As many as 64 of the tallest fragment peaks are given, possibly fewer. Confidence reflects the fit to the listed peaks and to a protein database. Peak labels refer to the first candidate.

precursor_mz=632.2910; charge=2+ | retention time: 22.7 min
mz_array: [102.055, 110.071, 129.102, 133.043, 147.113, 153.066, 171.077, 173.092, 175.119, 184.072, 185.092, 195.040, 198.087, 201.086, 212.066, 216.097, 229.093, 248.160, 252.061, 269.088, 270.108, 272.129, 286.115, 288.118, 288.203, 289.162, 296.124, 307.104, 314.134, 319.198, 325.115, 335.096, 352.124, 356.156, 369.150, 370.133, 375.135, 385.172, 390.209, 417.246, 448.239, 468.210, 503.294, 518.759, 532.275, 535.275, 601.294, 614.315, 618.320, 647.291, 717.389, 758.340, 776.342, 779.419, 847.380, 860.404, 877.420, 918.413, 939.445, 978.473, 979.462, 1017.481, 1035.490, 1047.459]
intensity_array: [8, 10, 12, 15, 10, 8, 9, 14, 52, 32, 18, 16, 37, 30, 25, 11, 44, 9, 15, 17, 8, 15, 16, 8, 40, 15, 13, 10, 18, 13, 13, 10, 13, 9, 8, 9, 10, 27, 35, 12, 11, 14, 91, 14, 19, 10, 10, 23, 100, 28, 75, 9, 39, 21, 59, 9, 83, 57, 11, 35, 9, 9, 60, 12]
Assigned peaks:
| m/z | ion |
|---|---|
| 175.119 | y1+ +R |
| 289.162 | y2+ +N |
| 390.209 | y3+ +T |
| 503.294 | y4+ +L |
| 618.320 | y5+ +D |
| 717.389 | y6+ +V |
| 877.420 | y7+ +C[+57.0215] |
| 978.473 | y8+ +T |
| 1035.490 | y9+ +G |
| 229.093 | b2+ +NN |
| 286.115 | b3+ +G |
| 601.294 | y5-NH3+ |
| 1017.481 | y9-H2O+ |
| 212.066 | b2-NH3+ |
| 269.088 | b3-NH3+ |
| 369.150 | b4-H2O+ |
| 370.133 | b4-NH3+ |
| 375.135 | C[+57.0215]VD internal |
| 133.043 | imm C(cam) |
Peptide call: NNGTC[+57.0215]VDLTNR
Conf.: firm
Calculated monoisotopic mass: 1262.5673 Da
Share of listed intensity explained: 47%
Cleavages seen: 9 of 10
Apparently also in the isolation window: GSAEAAEDDEIR [z=2] - b3+ 216.097, y2+ 288.203, y3+ 417.246, y4+ 532.275, y6+ 776.342, y7+ 847.380, y8+ 918.413, y9+ 1047.459

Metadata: Recorded for this sample: run type: standard. Peptides were fragmented with HCD. The peptides are synthetic standards.